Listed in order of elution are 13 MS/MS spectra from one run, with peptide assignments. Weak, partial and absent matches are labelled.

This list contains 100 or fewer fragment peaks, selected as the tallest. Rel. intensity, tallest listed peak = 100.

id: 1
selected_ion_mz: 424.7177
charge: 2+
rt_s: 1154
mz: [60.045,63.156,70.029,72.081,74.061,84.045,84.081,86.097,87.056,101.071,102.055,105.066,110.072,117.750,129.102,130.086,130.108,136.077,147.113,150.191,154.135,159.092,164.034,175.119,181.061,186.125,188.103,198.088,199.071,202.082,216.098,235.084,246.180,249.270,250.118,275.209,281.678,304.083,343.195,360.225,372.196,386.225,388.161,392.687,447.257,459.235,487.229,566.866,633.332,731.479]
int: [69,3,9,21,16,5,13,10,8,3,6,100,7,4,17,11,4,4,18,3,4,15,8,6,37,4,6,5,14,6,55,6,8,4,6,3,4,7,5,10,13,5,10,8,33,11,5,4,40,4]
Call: SQWSNVK
ID confidence: very likely, 95%
Error: +2.4 ppm | Residues the ladder does not order: S1-Q2
Marked peaks:
- y1, 147.113
- y2, 246.180
- y3, 360.225
- y4, 447.257
- y5, 633.332
- b2, 216.098
- y1-H2O, 129.102
- y1-NH3, 130.086
- y3-NH3, 343.195
- y6-H2O++, 372.196
- b2-H2O, 198.088
- b2-NH3, 199.071
- a1, 60.045
- a2, 188.103
- internal-SN, 202.082
- internal-WSN, 388.161
- internal-WSNV, 487.229
- imm V, 72.081
- imm Q-NH3, 84.045
- imm K-NH3, 84.081
- imm N, 87.056
- imm Q, 101.071
- imm W, 159.092
- y1-H2O 13C, 130.108

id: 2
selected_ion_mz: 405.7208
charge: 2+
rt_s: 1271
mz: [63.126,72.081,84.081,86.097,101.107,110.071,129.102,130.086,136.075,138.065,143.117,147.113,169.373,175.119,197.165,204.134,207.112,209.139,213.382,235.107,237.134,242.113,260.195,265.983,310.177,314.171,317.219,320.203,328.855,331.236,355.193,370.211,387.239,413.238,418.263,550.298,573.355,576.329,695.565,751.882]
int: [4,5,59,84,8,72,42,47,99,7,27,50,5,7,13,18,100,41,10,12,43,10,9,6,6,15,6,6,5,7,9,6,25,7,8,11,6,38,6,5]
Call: AYGTTLGK
ID confidence: very likely, 85%
Error: -1.6 ppm | Residues the ladder does not order: A1-Y2, G3-T4
Marked peaks:
- y1, 147.113
- y2, 204.134
- y3, 317.219
- y4, 418.263
- y6, 576.329
- b2, 235.107
- y1-H2O, 129.102
- y1-NH3, 130.086
- a2, 207.112
- imm K-NH3, 84.081
- imm L/I, 86.097
- imm K, 101.107
- imm Y, 136.075

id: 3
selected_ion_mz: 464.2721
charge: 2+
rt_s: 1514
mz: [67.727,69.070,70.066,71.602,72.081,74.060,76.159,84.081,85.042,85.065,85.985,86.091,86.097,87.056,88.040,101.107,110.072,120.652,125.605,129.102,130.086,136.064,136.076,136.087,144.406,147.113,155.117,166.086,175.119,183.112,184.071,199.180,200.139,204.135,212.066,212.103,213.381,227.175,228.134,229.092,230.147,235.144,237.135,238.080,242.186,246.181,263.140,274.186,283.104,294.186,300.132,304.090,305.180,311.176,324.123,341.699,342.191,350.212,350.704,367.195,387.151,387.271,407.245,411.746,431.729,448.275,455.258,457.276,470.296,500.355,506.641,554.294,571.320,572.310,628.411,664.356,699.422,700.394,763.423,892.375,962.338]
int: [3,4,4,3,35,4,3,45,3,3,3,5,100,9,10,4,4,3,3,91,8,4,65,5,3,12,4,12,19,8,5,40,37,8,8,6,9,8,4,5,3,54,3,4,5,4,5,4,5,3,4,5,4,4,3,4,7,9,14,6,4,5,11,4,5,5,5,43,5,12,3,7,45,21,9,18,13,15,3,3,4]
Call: NNAQLIVR
ID confidence: very likely, 90%
Error: -0.1 ppm | Residues the ladder does not order: none
Marked peaks:
- y1, 175.119
- y2, 274.186
- y3, 387.271
- y4, 500.355
- y5, 628.411
- y7++, 407.245
- b2, 229.092
- b3, 300.132
- b2-NH3, 212.066
- b3-NH3, 283.104
- a1, 87.056
- imm V, 72.081
- imm L/I, 86.097

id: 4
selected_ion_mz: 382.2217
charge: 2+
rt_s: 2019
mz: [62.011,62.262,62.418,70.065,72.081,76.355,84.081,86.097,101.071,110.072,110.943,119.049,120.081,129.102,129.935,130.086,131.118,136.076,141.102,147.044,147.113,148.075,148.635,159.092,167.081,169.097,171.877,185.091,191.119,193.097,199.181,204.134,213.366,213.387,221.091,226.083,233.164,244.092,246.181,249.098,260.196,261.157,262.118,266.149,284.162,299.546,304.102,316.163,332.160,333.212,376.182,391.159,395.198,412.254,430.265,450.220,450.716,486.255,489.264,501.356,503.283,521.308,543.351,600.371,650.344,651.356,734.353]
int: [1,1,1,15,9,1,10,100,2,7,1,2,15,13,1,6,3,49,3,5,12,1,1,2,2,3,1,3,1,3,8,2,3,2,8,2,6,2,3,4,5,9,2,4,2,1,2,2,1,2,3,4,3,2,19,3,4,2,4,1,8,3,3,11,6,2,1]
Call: YGLPSVK
ID confidence: near certain, 98%
Error: +1.6 ppm | Residues the ladder does not order: none
Marked peaks:
- y1, 147.113
- y2, 246.181
- y3, 333.212
- y4, 430.265
- y5, 543.351
- y6, 600.371
- b2, 221.091
- y1-H2O, 129.102
- y1-NH3, 130.086
- y4-H2O, 412.254
- b3-H2O, 316.163
- a2, 193.097
- internal-PS-H2O, 167.081
- internal-PS, 185.091
- internal-PSV-H2O, 266.149
- internal-PSV, 284.162
- imm P, 70.065
- imm V, 72.081
- imm K-NH3, 84.081
- imm L/I, 86.097
- imm Y, 136.076

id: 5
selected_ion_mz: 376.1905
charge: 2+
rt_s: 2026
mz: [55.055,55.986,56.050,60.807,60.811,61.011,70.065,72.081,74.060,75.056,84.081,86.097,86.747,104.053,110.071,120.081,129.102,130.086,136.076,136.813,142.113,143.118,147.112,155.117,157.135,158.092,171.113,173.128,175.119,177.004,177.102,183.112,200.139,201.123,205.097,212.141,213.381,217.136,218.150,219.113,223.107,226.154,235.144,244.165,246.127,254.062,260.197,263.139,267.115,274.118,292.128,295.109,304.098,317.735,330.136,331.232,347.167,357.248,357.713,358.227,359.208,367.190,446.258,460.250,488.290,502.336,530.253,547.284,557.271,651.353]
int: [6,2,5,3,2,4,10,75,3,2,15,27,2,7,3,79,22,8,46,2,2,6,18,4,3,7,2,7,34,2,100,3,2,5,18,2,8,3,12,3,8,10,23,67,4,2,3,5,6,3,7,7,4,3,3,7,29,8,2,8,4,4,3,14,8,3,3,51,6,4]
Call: no confident match

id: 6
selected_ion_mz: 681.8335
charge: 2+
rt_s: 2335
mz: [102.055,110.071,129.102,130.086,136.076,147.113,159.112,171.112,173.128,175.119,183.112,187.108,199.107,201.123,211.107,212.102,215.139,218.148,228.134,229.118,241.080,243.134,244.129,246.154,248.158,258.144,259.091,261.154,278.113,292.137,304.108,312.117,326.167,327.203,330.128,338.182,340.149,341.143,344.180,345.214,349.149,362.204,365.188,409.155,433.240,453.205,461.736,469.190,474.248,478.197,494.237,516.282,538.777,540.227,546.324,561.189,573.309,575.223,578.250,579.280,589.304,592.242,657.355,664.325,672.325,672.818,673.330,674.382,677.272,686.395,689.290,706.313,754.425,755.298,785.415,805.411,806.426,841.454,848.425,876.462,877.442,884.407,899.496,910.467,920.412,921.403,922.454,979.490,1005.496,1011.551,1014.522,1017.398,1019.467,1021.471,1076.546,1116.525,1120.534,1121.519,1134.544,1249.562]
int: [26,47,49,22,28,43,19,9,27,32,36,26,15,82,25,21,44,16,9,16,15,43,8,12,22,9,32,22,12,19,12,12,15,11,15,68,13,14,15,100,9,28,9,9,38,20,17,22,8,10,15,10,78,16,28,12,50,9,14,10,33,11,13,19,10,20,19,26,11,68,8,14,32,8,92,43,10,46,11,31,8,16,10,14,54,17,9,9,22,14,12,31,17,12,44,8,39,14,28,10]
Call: EVEEAMQIATNK
ID confidence: near certain, 99%
Error: +2.0 ppm | Residues the ladder does not order: E1-V2, A5-M6
Marked peaks:
- y1, 147.113
- y2, 261.154
- y3, 362.204
- y4, 433.240
- y5, 546.324
- y6, 674.382
- y8, 876.462
- y9, 1005.496
- y10, 1134.544
- b2, 229.118
- y1-H2O, 129.102
- y1-NH3, 130.086
- y2-NH3, 244.129
- y6-NH3, 657.355
- y10-H2O, 1116.525
- b2-H2O, 211.107
- b3-H2O, 340.149
- b4-H2O, 469.190
- b5-H2O, 540.227
- a1, 102.055
- a2, 201.123
- precursor-H2O++, 672.818
- internal-EEA-H2O, 312.117
- internal-EEA, 330.128
Apparently also in the isolation window: YGGADNVLGGANVR, 2+, precursor 681.84. Ions: y1 175.119, b3 278.113, b4 349.149, y6 573.309, y7 686.395

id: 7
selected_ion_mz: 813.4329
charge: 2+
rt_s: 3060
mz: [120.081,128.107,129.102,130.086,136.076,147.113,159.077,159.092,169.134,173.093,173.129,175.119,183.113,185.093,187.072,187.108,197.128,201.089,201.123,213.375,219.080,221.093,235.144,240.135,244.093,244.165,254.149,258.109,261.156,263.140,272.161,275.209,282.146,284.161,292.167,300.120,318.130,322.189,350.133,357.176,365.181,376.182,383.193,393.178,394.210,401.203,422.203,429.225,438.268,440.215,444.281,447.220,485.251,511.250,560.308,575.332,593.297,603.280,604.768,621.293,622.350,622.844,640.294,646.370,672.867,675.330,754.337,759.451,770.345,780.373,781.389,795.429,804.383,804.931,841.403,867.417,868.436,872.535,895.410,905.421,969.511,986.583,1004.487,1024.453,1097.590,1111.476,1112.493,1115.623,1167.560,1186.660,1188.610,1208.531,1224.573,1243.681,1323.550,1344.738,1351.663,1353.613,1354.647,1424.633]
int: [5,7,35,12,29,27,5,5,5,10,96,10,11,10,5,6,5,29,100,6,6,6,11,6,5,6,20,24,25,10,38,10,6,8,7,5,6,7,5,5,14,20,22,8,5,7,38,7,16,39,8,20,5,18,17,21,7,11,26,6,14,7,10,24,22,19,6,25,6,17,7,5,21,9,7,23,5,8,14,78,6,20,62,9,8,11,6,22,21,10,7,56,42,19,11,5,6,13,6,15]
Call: not identified
A peptide near this m/z would explain some peaks: SLAEGYVTEDLADGGK, 2+, precursor 812.89. Ions: y1 147.113, b2 201.123, y3 261.156, b3 272.161, y4 376.182, b4 401.203, y5 447.220, y6 560.308, y7 675.330, y9 905.421, y10 1004.487, y11 1167.560, y12 1224.573, y13 1353.613

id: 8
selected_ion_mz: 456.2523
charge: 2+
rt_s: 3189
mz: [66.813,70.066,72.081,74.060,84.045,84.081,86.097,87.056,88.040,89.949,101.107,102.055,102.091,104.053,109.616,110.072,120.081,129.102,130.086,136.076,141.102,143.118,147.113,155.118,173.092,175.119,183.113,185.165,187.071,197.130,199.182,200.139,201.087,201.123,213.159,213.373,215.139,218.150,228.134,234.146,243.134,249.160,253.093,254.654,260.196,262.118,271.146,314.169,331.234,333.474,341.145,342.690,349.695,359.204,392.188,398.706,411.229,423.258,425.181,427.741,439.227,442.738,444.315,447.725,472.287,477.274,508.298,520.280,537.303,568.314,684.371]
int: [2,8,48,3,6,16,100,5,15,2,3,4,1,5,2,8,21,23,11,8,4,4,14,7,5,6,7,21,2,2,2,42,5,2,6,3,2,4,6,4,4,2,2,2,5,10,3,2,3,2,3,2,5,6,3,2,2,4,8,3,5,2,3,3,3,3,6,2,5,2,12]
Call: NIFNYLK
ID confidence: very likely, 85%
Error: -1.3 ppm | Residues the ladder does not order: N1-I2
Marked peaks:
- y1, 147.113
- y2, 260.196
- y3, 423.258
- y4, 537.303
- y5, 684.371
- y5++, 342.690
- b2, 228.134
- y1-H2O, 129.102
- y1-NH3, 130.086
- y4-NH3, 520.280
- a1, 87.056
- a2, 200.139
- internal-FN, 262.118
- internal-FNY, 425.181
- imm K-NH3, 84.081
- imm L/I, 86.097
- imm K, 101.107
- imm F, 120.081
- imm Y, 136.076

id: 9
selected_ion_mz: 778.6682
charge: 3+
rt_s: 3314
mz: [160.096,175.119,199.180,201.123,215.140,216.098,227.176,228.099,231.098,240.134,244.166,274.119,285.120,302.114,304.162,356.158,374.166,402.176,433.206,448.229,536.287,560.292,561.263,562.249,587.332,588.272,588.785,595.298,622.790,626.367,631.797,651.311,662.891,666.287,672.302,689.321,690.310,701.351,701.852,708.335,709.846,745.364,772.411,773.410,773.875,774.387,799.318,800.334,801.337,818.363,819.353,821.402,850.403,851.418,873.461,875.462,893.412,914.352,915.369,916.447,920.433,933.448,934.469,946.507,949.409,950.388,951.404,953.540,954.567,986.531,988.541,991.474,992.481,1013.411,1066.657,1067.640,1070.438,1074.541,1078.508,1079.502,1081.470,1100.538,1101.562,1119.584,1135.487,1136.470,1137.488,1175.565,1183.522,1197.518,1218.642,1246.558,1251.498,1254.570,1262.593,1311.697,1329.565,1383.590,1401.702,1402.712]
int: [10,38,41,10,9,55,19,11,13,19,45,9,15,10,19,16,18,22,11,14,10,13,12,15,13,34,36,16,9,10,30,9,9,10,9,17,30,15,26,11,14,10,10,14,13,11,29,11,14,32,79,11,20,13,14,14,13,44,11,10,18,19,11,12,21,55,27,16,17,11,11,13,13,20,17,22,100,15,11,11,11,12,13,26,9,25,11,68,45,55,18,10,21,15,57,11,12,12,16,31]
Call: none found

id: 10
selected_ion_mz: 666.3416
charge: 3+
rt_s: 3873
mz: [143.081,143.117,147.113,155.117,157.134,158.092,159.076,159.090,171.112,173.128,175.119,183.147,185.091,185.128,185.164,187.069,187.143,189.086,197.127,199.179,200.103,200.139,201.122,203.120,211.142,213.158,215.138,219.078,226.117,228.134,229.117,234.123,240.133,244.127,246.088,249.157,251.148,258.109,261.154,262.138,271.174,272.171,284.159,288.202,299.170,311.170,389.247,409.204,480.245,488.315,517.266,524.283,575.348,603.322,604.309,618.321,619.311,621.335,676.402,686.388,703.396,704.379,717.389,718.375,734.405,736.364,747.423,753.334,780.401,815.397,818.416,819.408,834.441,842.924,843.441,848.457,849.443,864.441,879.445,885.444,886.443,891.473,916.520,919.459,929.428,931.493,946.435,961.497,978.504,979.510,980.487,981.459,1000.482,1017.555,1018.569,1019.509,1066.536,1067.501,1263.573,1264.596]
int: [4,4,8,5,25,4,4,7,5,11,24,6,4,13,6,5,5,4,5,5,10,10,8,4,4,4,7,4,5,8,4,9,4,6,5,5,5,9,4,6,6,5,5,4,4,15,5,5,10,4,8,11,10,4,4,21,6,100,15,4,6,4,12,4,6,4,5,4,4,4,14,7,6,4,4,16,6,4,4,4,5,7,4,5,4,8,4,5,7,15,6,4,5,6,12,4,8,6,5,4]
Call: ALEDKFNISMNIPSVYR
ID confidence: near certain, 99%
Error: -2.9 ppm | Residues the ladder does not order: A1-L2, E3-N7, S14-Y16
Marked peaks:
- y1, 175.119
- y4, 524.283
- y5, 621.335
- y5++, 311.170
- y6, 734.405
- y7, 848.457
- y8, 979.510
- y9, 1066.536
- b2, 185.128
- b7, 818.416
- b8, 931.493
- y1-NH3, 158.092
- y5-H2O, 603.322
- y5-NH3, 604.309
- y6-NH3, 717.389
- y8-H2O, 961.497
- a2, 157.134
- internal-PSV, 284.159

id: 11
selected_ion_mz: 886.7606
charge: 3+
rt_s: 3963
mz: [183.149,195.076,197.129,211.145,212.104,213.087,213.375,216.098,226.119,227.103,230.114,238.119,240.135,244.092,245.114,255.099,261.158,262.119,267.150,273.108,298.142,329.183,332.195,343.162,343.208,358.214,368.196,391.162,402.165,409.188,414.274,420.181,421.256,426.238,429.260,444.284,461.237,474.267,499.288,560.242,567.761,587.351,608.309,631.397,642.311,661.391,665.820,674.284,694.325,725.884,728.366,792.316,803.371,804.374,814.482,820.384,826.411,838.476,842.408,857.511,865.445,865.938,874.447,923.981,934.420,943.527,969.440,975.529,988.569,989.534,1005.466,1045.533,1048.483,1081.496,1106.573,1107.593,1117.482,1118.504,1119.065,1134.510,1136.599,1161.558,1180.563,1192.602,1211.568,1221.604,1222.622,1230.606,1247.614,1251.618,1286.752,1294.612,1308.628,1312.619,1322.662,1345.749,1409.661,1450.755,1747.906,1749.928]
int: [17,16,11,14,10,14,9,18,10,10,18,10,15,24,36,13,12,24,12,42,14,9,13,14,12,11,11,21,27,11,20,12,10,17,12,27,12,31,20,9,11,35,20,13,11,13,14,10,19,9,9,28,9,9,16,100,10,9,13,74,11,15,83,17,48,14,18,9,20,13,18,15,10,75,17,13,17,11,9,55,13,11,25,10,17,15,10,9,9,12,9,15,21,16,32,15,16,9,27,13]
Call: not identified
A peptide near this m/z would explain some peaks: AGTMVTDHGVIETPIFMPVGTVASVK, 3+, precursor 886.47. Ions: b3 230.114, y7 661.391, y9 857.511, b10 969.440, b12 1211.568, b13 1312.619, y13 1345.749

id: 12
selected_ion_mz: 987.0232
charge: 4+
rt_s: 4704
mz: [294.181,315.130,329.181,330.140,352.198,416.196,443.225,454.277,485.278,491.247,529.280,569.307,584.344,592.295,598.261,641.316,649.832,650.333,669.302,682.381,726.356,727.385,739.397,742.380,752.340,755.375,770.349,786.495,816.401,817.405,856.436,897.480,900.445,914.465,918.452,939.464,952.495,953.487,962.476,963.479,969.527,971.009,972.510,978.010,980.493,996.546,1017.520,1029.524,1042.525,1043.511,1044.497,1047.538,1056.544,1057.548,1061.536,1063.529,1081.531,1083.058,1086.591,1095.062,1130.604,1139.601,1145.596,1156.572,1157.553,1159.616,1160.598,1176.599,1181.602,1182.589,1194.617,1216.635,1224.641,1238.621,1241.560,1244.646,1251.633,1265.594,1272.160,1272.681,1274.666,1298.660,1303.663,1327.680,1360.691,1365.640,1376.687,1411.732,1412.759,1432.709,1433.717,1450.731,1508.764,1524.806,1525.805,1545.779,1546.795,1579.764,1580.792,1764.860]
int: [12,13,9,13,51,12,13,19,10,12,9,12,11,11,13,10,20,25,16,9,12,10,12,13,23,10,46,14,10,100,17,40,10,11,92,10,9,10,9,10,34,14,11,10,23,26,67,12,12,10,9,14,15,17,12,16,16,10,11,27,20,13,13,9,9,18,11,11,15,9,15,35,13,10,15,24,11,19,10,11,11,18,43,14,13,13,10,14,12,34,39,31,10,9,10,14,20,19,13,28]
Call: unassigned

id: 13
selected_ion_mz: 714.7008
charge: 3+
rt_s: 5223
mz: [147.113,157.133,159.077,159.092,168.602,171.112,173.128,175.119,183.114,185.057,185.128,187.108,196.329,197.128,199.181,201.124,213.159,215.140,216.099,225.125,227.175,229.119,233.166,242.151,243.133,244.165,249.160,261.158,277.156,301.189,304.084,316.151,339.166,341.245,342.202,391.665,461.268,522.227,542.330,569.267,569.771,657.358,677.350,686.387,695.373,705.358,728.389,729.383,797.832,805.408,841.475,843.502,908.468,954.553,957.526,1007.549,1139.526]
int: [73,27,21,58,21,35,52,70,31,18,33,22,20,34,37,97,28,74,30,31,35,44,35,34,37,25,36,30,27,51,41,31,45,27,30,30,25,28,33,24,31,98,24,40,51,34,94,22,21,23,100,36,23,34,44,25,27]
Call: ELNAELDTNTSILADLQGPK
ID confidence: very likely, 90%
Error: -2.2 ppm | Residues the ladder does not order: E1-L2, N3-S11, L16-Q17
Marked peaks:
- y1, 147.113
- y2, 244.165
- y3, 301.189
- y5, 542.330
- y6, 657.358
- y7, 728.389
- y8, 841.475
- y9, 954.553
- b2, 243.133
- b2-H2O, 225.125
- b3-H2O, 339.166
- a2, 215.140

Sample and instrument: organism=Maribacter sp. MAR_2009_72. Cells pelleted, bead-beating lysis, short SDS-PAGE run, in-gel trypsin digestion, C18 desalting; EASY-nLC 1200 with self-packed C18 column, 85 min gradient, Q Exactive HF data-dependent top 15 acquisition, label-free quantification. Recorded for this sample: strain: MAR_2009_72 (DSM 29384); material: cells; medium: HaHa_100V with 0.3 g/L casamino acids; treatment: galactose; dose: 2 g/L; time: harvest at OD600 0.25. Digestion enzyme: trypsin. Spectra from Q Exactive HF, fragmentation method HCD.